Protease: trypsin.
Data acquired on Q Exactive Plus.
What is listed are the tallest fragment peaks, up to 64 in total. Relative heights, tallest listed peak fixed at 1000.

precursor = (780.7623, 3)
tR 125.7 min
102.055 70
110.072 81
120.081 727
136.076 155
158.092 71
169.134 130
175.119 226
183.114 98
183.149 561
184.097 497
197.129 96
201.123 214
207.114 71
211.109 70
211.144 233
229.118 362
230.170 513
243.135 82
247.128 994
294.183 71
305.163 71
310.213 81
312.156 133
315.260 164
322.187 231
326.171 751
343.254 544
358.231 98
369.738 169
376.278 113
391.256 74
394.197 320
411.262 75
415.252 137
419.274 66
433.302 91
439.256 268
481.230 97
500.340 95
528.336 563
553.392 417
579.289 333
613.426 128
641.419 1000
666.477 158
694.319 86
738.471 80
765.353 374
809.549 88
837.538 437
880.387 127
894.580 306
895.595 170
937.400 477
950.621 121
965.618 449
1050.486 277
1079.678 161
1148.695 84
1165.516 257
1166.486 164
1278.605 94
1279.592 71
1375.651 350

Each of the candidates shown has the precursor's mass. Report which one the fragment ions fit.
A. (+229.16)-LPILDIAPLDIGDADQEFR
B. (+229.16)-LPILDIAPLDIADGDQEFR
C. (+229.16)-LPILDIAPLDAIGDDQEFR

Option A. Tally of matched b and y ions: 16 for A, 14 for B and 13 for C.

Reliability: very strong
Matched peaks: 326.171 [int. PLD], 120.081 [imm(F)], 343.254 [b1], 230.170 [tag ion], 937.400 [y8], 965.618 [b7], 553.392 [b3], 765.353 [y6], 1375.651 [y12], 579.289 [y4], 894.580 [b6], 1050.486 [y9], 439.256 [int. PILD], 1165.516 [y10], 322.187 [y2], 175.119 [y1], 315.260 [a1], 666.477 [b4], 880.387 [y7], 1278.605 [y11], 694.319 [y5], 158.092 [y1-NH3], 305.163 [y2-NH3], 102.055 [imm(E)]